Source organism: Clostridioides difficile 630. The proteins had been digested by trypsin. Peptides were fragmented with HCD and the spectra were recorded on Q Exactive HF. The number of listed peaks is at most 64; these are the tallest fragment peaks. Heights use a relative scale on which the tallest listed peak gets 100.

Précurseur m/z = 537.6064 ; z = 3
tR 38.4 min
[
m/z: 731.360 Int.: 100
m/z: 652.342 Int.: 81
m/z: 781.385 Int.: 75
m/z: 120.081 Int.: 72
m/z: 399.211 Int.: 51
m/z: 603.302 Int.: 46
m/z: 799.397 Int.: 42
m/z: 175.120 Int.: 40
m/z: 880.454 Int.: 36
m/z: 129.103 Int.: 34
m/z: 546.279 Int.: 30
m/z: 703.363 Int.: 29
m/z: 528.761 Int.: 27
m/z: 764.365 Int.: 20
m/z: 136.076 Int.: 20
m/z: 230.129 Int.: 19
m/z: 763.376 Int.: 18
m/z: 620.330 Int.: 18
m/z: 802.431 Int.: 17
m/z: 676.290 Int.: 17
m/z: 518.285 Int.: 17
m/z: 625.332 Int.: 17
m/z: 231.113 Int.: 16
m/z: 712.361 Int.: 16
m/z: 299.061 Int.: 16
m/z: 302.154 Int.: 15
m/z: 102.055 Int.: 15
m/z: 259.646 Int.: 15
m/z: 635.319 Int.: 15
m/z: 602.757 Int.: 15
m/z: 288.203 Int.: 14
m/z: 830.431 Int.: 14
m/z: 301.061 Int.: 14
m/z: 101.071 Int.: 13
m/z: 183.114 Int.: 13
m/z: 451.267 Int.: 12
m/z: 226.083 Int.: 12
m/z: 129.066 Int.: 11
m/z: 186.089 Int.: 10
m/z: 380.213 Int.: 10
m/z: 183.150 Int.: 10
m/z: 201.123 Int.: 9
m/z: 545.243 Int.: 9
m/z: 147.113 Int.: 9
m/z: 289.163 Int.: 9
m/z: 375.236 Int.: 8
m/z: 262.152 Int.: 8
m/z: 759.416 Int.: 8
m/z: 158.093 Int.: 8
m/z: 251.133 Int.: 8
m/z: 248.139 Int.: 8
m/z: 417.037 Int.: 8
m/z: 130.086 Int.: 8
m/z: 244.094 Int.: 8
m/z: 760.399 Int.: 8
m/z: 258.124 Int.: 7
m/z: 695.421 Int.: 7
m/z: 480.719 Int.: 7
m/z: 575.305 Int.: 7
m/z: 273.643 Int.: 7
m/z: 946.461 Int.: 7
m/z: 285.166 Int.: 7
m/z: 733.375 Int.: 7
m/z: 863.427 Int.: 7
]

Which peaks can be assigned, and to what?
mz,ion
175.12,y(1)
288.20,y(2)
451.27,y(3)
652.34,y(5)
781.39,y(6)
880.45,y(7)
285.17,b(2)
399.21,b(3)
546.28,b(4)
273.64,b(4)(2+)
603.30,b(5)
302.15,b(5)(2+)
731.36,b(6)
830.43,b(7)
158.09,y(1)-17
635.32,y(5)-17
763.38,y(6)-18
764.37,y(6)-17
863.43,y(7)-17
518.29,a(4)
575.31,a(5)
703.36,a(6)
802.43,a(7)
186.09,int. GQ
226.08,int. EN-18
244.09,int. EN
101.07,immonium Q
102.06,immonium E
120.08,immonium F
136.08,immonium Y

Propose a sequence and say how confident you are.
RQNFGQVENSYIR (confidence 99%)
Likely co-fragmented peptide: QFSSSYLSR (2+, m/z 537.76): y(2) 262.15, y(3) 375.24, y(5) 625.33, y(6) 712.36, y(7) 799.40, y(8) 946.46